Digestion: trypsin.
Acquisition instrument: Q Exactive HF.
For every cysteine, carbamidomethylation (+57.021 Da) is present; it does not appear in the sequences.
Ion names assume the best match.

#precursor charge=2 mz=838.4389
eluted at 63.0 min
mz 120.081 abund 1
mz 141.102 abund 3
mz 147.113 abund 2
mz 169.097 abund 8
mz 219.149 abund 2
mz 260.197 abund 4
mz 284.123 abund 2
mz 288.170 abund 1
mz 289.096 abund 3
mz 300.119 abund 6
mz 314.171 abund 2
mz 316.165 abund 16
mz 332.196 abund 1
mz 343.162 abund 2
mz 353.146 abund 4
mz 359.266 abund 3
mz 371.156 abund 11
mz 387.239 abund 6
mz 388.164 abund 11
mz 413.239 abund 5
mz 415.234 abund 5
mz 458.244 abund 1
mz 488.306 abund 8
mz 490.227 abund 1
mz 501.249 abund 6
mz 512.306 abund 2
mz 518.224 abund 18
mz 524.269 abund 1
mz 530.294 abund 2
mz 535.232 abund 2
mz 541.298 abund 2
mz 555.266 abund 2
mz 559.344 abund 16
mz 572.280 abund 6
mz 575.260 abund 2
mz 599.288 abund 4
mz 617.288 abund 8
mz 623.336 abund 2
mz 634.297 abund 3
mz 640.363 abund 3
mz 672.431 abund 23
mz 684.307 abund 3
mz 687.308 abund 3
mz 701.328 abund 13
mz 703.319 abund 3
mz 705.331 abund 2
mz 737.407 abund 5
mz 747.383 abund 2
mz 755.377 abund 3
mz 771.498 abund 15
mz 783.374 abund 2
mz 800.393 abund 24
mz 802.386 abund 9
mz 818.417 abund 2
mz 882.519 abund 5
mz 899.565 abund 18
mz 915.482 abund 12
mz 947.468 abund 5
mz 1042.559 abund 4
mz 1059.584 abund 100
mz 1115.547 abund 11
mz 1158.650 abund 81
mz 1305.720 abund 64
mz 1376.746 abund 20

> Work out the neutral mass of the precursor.
1674.863 Da, from (m/z − 1.00728) × 2.

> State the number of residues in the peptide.
A total of 15 residues.

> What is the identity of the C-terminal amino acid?
K, lysine.

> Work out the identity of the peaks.
147.113 → y1
260.197 → y2
359.266 → y3
488.306 → y4
559.344 → y5
672.431 → y6
771.498 → y7
899.565 → y8
1059.584 → y9
530.294 → y9^2
1158.650 → y10
1305.720 → y11
1376.746 → y12
737.407 → y13^2
300.119 → b3
371.156 → b4
518.224 → b5
617.288 → b6
882.519 → y8-17
1042.559 → y9-17
353.146 → b4-18
599.288 → b6-18
343.162 → a4
490.227 → a5
141.102 → int. PA-28
169.097 → int. PA
284.123 → int. DPA
289.096 → int. CQ
314.171 → int. LAE
316.165 → int. PAF
388.164 → int. VCQ
413.239 → int. VLAE
415.234 → int. PAFV
501.249 → int. CQVL
535.232 → int. FVCQ
575.260 → int. PAFVC
703.319 → int. PAFVCQ
120.081 → immonium F

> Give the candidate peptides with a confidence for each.
SDPAFVCQVLAEVIK - 0.99

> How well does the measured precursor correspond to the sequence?
Theory gives m/z 838.4398; the error is then -1.1 ppm.

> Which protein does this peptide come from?
2-isopropylmalate synthase (PPAR00522_LOCUS18002, A0A7S0VD69, Polytomella parva), residues 208 to 222.

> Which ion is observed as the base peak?
At m/z 1059.584 the ion is y9, which denotes the last 9 residues (CQVLAEVIK), charge 1+.

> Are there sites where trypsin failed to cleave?
None.